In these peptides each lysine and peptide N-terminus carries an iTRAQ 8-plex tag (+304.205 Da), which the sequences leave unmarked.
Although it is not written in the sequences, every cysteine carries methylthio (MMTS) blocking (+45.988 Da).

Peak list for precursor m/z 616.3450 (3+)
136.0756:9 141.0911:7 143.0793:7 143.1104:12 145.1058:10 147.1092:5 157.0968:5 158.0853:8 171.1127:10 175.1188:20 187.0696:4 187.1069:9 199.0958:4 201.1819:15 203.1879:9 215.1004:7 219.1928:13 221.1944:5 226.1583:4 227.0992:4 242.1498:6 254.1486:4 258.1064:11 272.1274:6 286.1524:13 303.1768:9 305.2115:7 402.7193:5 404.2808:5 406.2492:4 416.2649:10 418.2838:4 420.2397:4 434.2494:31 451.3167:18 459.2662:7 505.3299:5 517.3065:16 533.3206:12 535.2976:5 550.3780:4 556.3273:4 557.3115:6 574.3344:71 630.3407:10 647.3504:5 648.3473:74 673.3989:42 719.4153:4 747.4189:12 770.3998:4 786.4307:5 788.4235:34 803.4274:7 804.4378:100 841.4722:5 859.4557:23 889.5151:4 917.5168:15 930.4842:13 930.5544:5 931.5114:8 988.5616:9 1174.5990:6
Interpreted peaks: y1 = 175.12, y2 = 303.18, y3 = 416.26, y4 = 517.31, y5 = 574.33, y6 = 673.40, y7 = 788.42, y8 = 859.46, y9 = 930.48, b1 = 434.25, b2 = 533.32, b3 = 648.35, b4 = 747.42, b5 = 804.44, b6 = 917.52, b7 = 988.56, y2-NH3 = 286.15, y5-H2O = 556.33, y5-NH3 = 557.31, b3-H2O = 630.34, b5-H2O = 786.43, a2 = 505.33, int(AA) = 143.08, int(VG) = 157.10, int(GL) = 171.11, int(AD) = 187.07, int(VD-CO) = 187.11, int(VD) = 215.10, int(LQ) = 242.15, int(AAD) = 258.11, whole tag = 305.21
Possible peptides: {"EVDVGLAADVGTLQR": "99%"}
PTMs: only the fixed ones
Chemical formula: C72[13C]7H135N22[15N]O27
Monoisotopic mass: 1846.0103 Da
Cleavages seen: 14 of 14
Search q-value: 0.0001
From protein: Delta(3,5)-Delta(2,4)-dienoyl-CoA isomerase, mitochondrial (ECH1, Q13011)
Taxon: Homo sapiens
Neutral mass: 1846.013 Da
Order taken from the database: none

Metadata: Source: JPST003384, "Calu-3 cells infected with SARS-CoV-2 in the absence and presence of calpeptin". The material is from Homo sapiens. Experimental condition: strain: Calu-3; material: cells. Proteins were proteolysed with trypsin. The mass spectrometer used for acquisition was TripleTOF 5600.